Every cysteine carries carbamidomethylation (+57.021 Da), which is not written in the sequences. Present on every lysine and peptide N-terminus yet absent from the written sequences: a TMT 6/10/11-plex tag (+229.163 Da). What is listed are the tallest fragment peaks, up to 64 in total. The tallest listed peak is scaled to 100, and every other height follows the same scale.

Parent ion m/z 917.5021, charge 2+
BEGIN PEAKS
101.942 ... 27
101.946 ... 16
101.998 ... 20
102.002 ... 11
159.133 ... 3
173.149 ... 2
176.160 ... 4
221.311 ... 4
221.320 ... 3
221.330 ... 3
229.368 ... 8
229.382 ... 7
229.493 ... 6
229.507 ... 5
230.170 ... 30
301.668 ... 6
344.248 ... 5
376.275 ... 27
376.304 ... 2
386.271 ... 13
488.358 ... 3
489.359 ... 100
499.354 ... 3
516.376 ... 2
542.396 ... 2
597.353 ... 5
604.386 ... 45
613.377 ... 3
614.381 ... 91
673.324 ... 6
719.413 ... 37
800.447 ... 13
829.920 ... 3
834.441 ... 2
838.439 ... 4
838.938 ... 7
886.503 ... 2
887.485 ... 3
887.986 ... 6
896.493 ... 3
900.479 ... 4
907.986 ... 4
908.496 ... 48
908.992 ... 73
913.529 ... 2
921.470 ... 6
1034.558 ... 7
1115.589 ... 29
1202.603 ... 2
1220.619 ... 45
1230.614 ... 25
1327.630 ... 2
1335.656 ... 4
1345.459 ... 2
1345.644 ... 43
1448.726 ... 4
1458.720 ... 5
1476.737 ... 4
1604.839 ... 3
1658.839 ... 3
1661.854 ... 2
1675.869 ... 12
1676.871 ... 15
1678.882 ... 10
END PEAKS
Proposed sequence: RLDGEISDDDLK, 99%
PTMs: only the fixed ones; Theoretical neutral mass: 1832.9886 Da; Matched intensity: 74%; Bond coverage: 10 of 11; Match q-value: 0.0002; Measured neutral mass: 1832.990 Da; Residues the ladder does not order: G4-E5
Annotated peaks:
BEGIN PEAKS
101.942 ... 27 <n/a>
101.946 ... 16 <n/a>
101.998 ... 20 <n/a>
102.002 ... 11 <n/a>
159.133 ... 3 <n/a>
173.149 ... 2 <n/a>
176.160 ... 4 <n/a>
221.311 ... 4 <n/a>
221.320 ... 3 <n/a>
221.330 ... 3 <n/a>
229.368 ... 8 <n/a>
229.382 ... 7 <n/a>
229.493 ... 6 <n/a>
229.507 ... 5 <n/a>
230.170 ... 30 <tag ion>
301.668 ... 6 <n/a>
344.248 ... 5 <n/a>
376.275 ... 27 <y1>
376.304 ... 2 <n/a>
386.271 ... 13 <b1>
488.358 ... 3 <n/a>
489.359 ... 100 <y2>
499.354 ... 3 <b2>
516.376 ... 2 <n/a>
542.396 ... 2 <n/a>
597.353 ... 5 <b3-17>
604.386 ... 45 <y3>
613.377 ... 3 <n/a>
614.381 ... 91 <b3>
673.324 ... 6 <b10^2>
719.413 ... 37 <y4>
800.447 ... 13 <b5>
829.920 ... 3 <n/a>
834.441 ... 2 <y5>
838.439 ... 4 <n/a>
838.938 ... 7 <n/a>
886.503 ... 2 <n/a>
887.485 ... 3 <n/a>
887.986 ... 6 <n/a>
896.493 ... 3 <n/a>
900.479 ... 4 <n/a>
907.986 ... 4 <n/a>
908.496 ... 48 <precursor-18^2>
908.992 ... 73 <precursor-17^2>
913.529 ... 2 <b6>
921.470 ... 6 <y6>
1034.558 ... 7 <y7>
1115.589 ... 29 <b8>
1202.603 ... 2 <y9-18>
1220.619 ... 45 <y9>
1230.614 ... 25 <b9>
1327.630 ... 2 <b10-18>
1335.656 ... 4 <y10>
1345.459 ... 2 <n/a>
1345.644 ... 43 <b10>
1448.726 ... 4 <y11>
1458.720 ... 5 <b11>
1476.737 ... 4 <n/a>
1604.839 ... 3 <n/a>
1658.839 ... 3 <n/a>
1661.854 ... 2 <n/a>
1675.869 ... 12 <n/a>
1676.871 ... 15 <n/a>
1678.882 ... 10 <n/a>
END PEAKS

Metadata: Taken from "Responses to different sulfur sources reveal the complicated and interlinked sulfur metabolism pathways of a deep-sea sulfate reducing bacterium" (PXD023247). Species of origin: Oceanidesulfovibrio marinus. Recorded for this sample: run type: fraction series; strain: CS1; material: cells. Protease: trypsin. Instrument: Q Exactive Plus, HCD.